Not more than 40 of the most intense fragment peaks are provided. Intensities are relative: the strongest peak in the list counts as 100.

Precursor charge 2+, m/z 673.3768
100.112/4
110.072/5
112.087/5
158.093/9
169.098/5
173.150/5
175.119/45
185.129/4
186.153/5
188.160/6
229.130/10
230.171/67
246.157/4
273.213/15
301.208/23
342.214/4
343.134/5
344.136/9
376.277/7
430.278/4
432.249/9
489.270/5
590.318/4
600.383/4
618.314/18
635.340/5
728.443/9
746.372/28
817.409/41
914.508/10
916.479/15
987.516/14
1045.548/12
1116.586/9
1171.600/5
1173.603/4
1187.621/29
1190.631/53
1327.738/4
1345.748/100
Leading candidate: (+229.16)-AMGEQAVALAR (prob. 0.99)
Modified residues: a TMT 6/10/11-plex tag on the N-terminus
Elemental formula: C54[13C]4H101N16[15N]O17S
Calculated mass: 1344.7387 Da
Precursor error: +0.3 ppm
Matched intensity: 74%
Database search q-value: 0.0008
Fragment assignments:
imm(R-NH3): 112.09
y1-NH3: 158.09
y1: 175.12
int(AL): 185.13
y2-NH3: 229.13
whole tag: 230.17
y2: 246.16
a1: 273.21
b1: 301.21
y3-NH3: 342.21
y4: 430.28
b2: 432.25
b3: 489.27
a4: 590.32
y6: 600.38
b4: 618.31
y7: 728.44
b5: 746.37
b6: 817.41
y9: 914.51
b7: 916.48
b8: 987.52
y10: 1045.55
parent: 1345.75

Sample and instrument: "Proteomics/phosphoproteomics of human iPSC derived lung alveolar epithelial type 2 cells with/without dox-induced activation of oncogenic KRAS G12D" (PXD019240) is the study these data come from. Organism: Homo sapiens. Digestion enzyme: trypsin. Acquisition was done on Q Exactive HF-X. Fragments with a clear isotope pattern were recalculated as singly charged ions.